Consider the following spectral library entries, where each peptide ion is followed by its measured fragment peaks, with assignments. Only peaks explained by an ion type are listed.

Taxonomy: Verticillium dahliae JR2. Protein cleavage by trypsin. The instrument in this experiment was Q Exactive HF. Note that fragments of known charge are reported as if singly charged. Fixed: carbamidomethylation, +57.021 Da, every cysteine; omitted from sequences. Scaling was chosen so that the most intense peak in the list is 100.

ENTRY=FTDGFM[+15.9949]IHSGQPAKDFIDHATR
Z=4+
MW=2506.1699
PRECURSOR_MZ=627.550
Ion m/z, I(rel) %, label
1253.624, 100, y(11)-NH3
484.264, 87, y(4)
974.465, 76, y(8)
221.128, 61, a(2)
859.443, 46, y(7)
1679.821, 43, y(15)
1102.560, 32, y(9)
1542.764, 30, y(14)
712.374, 23, y(6)
249.123, 18, b(2)
635.832, 15, y(11)(2+)
1270.649, 15, y(11)
551.783, 9, y(9)(2+)
175.119, 8, y(1)
297.193, 8, internal PAK
320.124, 7, internal DGF
347.205, 6, y(3)
715.348, 5, y(19)(3+)
ID confidence: 0.99

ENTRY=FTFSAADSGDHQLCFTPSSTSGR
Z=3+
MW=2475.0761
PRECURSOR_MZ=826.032
Ion m/z, I(rel) %, label
691.339, 100, y(7)
1099.483, 40, y(10)
221.129, 38, a(2)
1212.566, 33, y(11)
249.124, 30, b(2)
2227.948, 26, y(21)
1922.822, 24, y(18)
939.460, 24, y(9)
792.391, 22, y(8)
231.113, 21, b(2)-H2O
1993.856, 16, y(19)
1340.621, 12, y(12)
378.182, 12, b(3)-H2O
594.280, 10, y(6)
235.107, 9, internal FS
507.254, 4, y(5)
217.098, 4, internal FS-H2O
739.346, 4, y(13)(2+)
207.114, 4, internal FS-CO
175.119, 4, y(1)
868.883, 4, y(16)(2+)
926.887, 4, y(17)(2+) M+1
674.309, 3, y(7)-NH3
1031.935, 3, y(20)-H2O(2+)
465.208, 3, b(4)-H2O
680.311, 3, b(13)-H2O(2+)
420.216, 3, y(4)
926.392, 3, y(17)(2+)
775.362, 3, y(8)-NH3
ID confidence: 0.99

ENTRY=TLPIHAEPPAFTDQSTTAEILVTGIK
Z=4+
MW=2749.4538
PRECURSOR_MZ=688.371
Ion m/z, I(rel) %, label
548.284, 100, internal PIHAE
943.583, 97, y(9)
630.418, 96, y(6)
1044.633, 83, y(10)
762.416, 82, b(7)
872.547, 77, y(8)
517.336, 73, y(5)
743.502, 62, y(7)
418.266, 60, y(4)
215.139, 48, b(2)
1145.670, 31, y(11)
1027.559, 30, b(10)
629.296, 30, internal PPAFTD
1232.721, 24, y(12)
317.219, 24, y(3)
338.145, 20, internal HAE
348.204, 19, internal PIH
316.166, 17, internal PAF
514.281, 14, b(10)(2+)
1174.612, 13, b(11)
244.092, 12, internal DQ
266.151, 11, internal PPA
478.767, 11, b(9)(2+)
633.368, 7, b(6)
217.081, 7, internal TD
312.191, 7, b(3)
211.144, 6, internal LP
419.238, 6, internal PIHA
201.087, 6, internal AE
294.180, 5, b(3)-H2O
302.135, 5, internal TAE
314.170, 5, internal AEI
ID confidence: 0.99

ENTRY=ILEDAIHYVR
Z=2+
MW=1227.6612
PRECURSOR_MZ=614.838
Ion m/z, I(rel) %, label
1002.501, 100, y(8)
86.097, 98, imm. L/I
199.181, 68, a(2)
873.456, 52, y(7)
574.310, 50, y(4)
136.076, 44, imm. Y
1115.583, 39, y(9)
758.431, 36, y(6)
175.119, 32, y(1)
227.176, 28, b(2)
437.251, 27, y(3)
687.391, 16, y(5)
110.072, 14, imm. H
215.139, 11, internal LE-CO
243.133, 9, internal LE
429.199, 9, internal LEDA
501.752, 9, y(8)(2+)
358.161, 8, internal LED
984.483, 8, y(8)-H2O
274.187, 7, y(2)
158.093, 4, y(1)-NH3
102.055, 4, imm. E
316.113, 4, internal EDA
557.284, 3, y(4)-NH3
245.076, 3, internal ED
492.752, 3, y(8)-H2O(2+)
ID confidence: 0.99

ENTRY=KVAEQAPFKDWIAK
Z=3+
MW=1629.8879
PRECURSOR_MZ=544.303
Ion m/z, I(rel) %, label
129.103, 100, y(1)-H2O
1004.559, 49, y(8)
147.113, 31, y(1)
218.151, 28, y(2)
130.087, 23, y(1)-NH3
120.081, 21, imm. F
329.147, 18, internal AEQ
787.410, 14, internal PFKDWI
760.426, 12, y(6)
517.312, 12, y(4)
702.370, 11, y(12)(2+)
159.092, 11, imm. W
627.342, 11, b(6)
907.497, 11, y(7)
400.182, 10, internal AEQA
674.328, 9, internal PFKDW
632.339, 8, y(5)
1075.584, 8, y(9)
502.780, 8, y(8)(2+)
610.318, 8, b(6)-NH3
200.140, 7, y(2)-H2O
539.276, 7, b(5)-NH3
373.224, 6, internal PFK
211.144, 6, b(2)-NH3
1502.795, 5, y(13)
201.123, 4, y(2)-NH3
311.134, 3, internal AEQ-H2O
488.252, 3, internal PFKD
556.313, 3, b(5)
210.160, 3, b(2)-H2O
ID confidence: 0.99